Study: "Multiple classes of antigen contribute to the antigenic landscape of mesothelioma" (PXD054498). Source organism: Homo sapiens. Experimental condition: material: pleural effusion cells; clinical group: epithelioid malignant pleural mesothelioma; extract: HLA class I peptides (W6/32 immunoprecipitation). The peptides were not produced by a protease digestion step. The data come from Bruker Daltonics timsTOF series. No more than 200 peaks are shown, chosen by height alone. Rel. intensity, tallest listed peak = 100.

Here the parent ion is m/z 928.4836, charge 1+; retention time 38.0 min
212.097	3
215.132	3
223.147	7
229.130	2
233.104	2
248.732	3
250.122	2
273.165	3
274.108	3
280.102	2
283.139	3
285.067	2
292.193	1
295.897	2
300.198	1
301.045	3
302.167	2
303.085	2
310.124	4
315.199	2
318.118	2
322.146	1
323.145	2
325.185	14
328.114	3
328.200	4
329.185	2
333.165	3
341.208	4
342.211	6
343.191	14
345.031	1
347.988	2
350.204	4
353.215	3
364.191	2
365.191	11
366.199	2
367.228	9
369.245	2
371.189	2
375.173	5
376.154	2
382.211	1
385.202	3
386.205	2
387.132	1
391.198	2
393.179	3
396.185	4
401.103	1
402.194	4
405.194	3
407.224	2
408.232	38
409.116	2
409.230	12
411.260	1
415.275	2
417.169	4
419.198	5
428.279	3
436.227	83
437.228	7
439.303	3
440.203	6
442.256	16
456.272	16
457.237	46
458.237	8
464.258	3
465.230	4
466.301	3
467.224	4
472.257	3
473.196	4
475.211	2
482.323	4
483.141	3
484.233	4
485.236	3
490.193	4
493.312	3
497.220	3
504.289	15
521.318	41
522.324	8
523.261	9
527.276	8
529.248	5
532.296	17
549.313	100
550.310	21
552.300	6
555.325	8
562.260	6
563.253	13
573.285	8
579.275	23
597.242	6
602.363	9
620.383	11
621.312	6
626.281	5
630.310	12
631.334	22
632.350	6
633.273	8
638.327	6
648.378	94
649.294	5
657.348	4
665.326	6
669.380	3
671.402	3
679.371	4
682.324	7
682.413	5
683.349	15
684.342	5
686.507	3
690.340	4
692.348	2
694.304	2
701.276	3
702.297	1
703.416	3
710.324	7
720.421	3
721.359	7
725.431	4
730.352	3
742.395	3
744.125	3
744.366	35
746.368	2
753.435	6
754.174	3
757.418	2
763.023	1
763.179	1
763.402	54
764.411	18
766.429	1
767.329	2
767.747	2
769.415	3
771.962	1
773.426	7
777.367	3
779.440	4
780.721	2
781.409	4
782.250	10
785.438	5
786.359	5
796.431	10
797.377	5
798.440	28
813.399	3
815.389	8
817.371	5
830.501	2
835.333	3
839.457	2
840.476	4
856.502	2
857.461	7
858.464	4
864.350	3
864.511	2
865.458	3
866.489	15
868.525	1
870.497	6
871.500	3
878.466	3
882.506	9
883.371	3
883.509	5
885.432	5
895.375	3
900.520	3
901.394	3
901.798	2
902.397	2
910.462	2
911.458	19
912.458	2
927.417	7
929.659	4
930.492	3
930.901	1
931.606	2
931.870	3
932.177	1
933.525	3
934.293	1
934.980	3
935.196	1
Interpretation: AINHIVDF
Conf.: near certain, 99%
Modifications: none
Chemical formula: C43H65N11O12
Calculated monoisotopic mass: 927.4814 Da
Intensity explained: 44%
Protein: Ribonuclease P protein subunit p30 (RPP30, P78346)
Residues: 34-41
Protein's organism: Homo sapiens
Neutral mass: 927.476 Da
Residues the ladder does not order: none
Ion assignments: INH internal (365.191) | INH internal isotope (366.199) | a4 (408.232) | a4 isotope (409.230) | b4-NH3 (419.198) | b4 (436.227) | b4 isotope (437.228) | NHIV internal (464.258) | a5 (521.318) | a5 isotope (522.324) | b5-NH3 (532.296) | b5 (549.313) | b5 isotope (550.310) | a6 (620.383) | y5 (630.310) | b6-NH3 (631.334) | b6 (648.378) | y6 (744.366) | b7-NH3 (746.368) | b7 (763.402) | b7 isotope (764.411) | y7-H2O (839.457) | y7 (857.461) | y7 isotope (858.464) | precursor-H2O (910.462) | precursor-NH3 (911.458) | precursor-NH3 isotope (912.458)